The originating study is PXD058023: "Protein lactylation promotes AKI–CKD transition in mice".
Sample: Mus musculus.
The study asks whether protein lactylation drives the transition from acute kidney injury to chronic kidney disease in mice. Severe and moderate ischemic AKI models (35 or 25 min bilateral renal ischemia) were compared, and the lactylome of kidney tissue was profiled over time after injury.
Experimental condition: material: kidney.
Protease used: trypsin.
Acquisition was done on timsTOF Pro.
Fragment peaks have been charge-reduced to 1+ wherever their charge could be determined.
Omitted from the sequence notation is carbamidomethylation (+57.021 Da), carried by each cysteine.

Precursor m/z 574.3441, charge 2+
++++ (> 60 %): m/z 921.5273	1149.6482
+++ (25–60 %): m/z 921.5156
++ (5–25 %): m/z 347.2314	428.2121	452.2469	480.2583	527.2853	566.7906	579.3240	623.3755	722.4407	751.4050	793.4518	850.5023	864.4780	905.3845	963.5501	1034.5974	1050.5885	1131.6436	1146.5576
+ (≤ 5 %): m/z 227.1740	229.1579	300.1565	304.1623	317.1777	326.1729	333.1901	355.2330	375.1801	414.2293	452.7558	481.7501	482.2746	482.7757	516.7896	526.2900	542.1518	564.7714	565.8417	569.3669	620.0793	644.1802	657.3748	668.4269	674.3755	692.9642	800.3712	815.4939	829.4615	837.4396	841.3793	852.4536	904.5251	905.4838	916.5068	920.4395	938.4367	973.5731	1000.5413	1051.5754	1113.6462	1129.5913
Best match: IIQK(+86.04)VFASR 0.90
Molecular formula: C53H90N14O14
Precursor error: -2.1 ppm
Bonds covered: 7 of 8
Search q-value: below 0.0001
From protein: E3 ubiquitin-protein ligase UBR4 (Ubr4, A2AN08)
Protein positions: 3814-3822
Ion assignments:
227.1740	b2
333.1901	y3
355.2330	b3
452.7558	y7-NH3++
480.2583	y4
565.8417	p-NH3++
569.3669	b4
579.3240	y5
668.4269	b5
793.4518	y6
815.4939	b6
921.5156	y7
973.5731	b8
1034.5974	y8